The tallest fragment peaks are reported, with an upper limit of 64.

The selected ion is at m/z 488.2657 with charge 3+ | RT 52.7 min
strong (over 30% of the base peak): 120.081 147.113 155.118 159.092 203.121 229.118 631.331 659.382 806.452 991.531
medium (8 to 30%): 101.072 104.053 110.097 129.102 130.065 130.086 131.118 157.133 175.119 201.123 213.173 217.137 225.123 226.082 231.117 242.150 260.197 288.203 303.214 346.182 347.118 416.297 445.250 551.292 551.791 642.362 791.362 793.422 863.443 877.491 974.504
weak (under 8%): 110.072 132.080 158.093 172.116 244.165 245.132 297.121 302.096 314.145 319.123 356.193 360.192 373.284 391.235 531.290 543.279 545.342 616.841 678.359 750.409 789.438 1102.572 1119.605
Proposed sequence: VMLQNAFNEIRK, 99%
Molecular formula: C64H107N19O18S | Monoisotopic mass: 1461.7762 Da | Precursor mass error: -0.6 ppm | Intensity explained: 42%
Annotation: [(101.07, "imm Q"), (104.05, "imm M"), (120.08, "imm F"), (129.10, "y1-18"), (130.09, "y1-17"), (147.11, "y1"), (203.12, "a2"), (231.12, "b2"), (303.21, "y2"), (314.15, "internal QNA"), (356.19, "internal LQN"), (416.30, "y3"), (545.34, "y4"), (551.29, "y9-18^2"), (551.79, "y9-17^2"), (616.84, "y10^2"), (642.36, "y5-17"), (659.38, "y5"), (806.45, "y6"), (877.49, "y7"), (974.50, "y8-17"), (991.53, "y8"), (1102.57, "y9-17")]

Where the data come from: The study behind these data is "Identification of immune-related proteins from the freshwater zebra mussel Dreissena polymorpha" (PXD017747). The sample originates from Dreissena polymorpha. Enzyme used for proteolysis: trypsin. Mass spectrometer: Q Exactive HF.